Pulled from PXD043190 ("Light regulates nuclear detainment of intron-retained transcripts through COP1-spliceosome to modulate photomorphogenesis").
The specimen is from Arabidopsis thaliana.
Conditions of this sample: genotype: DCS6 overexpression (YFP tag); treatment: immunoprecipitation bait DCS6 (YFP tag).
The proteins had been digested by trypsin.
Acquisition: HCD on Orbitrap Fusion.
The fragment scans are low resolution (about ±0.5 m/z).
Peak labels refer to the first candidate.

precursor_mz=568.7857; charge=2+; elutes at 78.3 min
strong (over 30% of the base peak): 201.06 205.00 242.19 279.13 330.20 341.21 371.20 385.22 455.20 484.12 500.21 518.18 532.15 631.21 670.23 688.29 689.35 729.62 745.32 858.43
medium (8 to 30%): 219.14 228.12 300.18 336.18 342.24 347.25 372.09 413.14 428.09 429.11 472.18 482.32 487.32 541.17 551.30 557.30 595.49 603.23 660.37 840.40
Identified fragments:
279.13: y2
336.18: y3
242.19: b3
371.20: b4
500.21: b5
631.21: b6
688.29: b7
858.43: b9
670.23: b7-H2O
840.40: b9-H2O
603.23: a6
689.35: b7 M+1
Likeliest peptide: AVAEEMGIGFL, very strong
Theoretical neutral mass: 1135.5583 Da | Mass error: -1.3 ppm | Share of listed intensity explained: 39% | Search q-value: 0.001 | Observed mass: 1135.557 Da | Cleavage: one end was not made by the enzyme